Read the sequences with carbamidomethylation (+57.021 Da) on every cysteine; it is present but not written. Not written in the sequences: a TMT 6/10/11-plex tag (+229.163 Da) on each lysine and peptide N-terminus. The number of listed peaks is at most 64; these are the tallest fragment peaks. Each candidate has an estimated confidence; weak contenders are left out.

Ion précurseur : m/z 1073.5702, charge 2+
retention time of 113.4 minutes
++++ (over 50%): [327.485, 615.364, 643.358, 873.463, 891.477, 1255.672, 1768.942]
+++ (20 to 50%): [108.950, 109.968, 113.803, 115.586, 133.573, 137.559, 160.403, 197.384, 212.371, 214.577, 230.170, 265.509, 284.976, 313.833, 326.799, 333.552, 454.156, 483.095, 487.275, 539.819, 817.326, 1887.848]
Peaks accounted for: 1255.672 -> y11, 487.275 -> b2 +EQ, 643.358 -> b4 +GV, 891.477 -> b6 +TF, 873.463 -> b6-H2O, 615.364 -> a4, 230.170 -> intact tag
Possible sequences:
1. EQGVTFPSGEVQEQLIR, probability 60%
2. something else, probability 40%
Precursor neutral mass: 2145.126 Da

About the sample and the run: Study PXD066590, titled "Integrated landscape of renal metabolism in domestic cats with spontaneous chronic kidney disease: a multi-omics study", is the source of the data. Sample: Felis catus. The sample: material: kidney medulla. Proteins were cut into peptides with trypsin. The measurements were made on Orbitrap Fusion Lumos.